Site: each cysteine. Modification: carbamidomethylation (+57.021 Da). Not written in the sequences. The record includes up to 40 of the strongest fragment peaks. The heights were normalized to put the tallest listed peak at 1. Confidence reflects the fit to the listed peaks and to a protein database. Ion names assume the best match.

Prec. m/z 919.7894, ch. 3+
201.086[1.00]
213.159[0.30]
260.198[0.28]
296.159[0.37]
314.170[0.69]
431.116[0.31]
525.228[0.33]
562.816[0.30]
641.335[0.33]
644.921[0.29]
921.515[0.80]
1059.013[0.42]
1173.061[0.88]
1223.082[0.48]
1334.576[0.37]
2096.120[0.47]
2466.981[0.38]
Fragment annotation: y8 921.515, y18++ 1059.013, y20++ +NN 1173.061, b2 +EA 201.086, b3 +L 314.170, b3-H2O 296.159, int(LV) 213.159
Candidate sequences:
1) EALVNNAEEFGDRDYLPIAHELNK | 60%
2) anything else | 40%
Observed mass: 2756.346 Da

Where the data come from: The sample derives from Sparus aurata. The sample: material: liver; trial: overcrowding; time: 54 days. Enzyme used for proteolysis: trypsin. Spectra were acquired on Q Exactive.